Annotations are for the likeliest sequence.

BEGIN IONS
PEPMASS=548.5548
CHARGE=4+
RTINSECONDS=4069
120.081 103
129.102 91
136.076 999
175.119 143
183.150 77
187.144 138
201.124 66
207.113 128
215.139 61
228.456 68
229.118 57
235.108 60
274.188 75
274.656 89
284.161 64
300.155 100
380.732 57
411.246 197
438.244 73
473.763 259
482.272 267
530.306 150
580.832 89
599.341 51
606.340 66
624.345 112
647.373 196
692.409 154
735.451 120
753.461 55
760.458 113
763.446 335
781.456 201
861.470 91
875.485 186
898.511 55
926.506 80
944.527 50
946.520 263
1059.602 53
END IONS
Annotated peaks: y1 +R = 175.12 | y2 +V = 274.19 | y3 +H = 411.25 | y4++ +H = 274.66 | y5 +V = 647.37 | y6 +L = 760.46 | y6++ = 380.73 | y7 +D = 875.49 | y7++ = 438.24 | y8 +A = 946.52 | y8++ = 473.76 | y9 +L = 1059.60 | y9++ = 530.31 | y10++ +T = 580.83 | y11++ +S = 624.35 | b7 = 781.46 | b8 +Y = 944.53 | b4-H2O = 482.27 | b6-H2O = 692.41 | b7-H2O = 763.45 | b8-H2O = 926.51 | a7 = 753.46 | int. TL-CO = 187.14 | int. DL-CO = 201.12 | int. AY-CO = 207.11 | int. TL = 215.14 | int. DL = 229.12 | int. AY = 235.11 | int. LAD = 300.16 | imm Y = 136.08
Best candidate: ETLRPLAYSTLADLVHHVR (confidence 99%)
PTMs: none
Formula: C98H159N29O28
Share of listed intensity explained: 86%
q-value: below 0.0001
Organism: Homo sapiens
Residues whose order the peaks leave open: E1-A7

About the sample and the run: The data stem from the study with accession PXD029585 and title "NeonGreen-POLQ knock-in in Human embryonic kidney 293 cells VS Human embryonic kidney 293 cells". Biological source: Homo sapiens. Recorded for this sample: strain: HEK-293T; material: nuclear extract; extract: mNeonGreen-Trap immunoprecipitation. The proteins had been digested by trypsin. Fragmentation was carried out by HCD, with Orbitrap Exploris 480 as the instrument.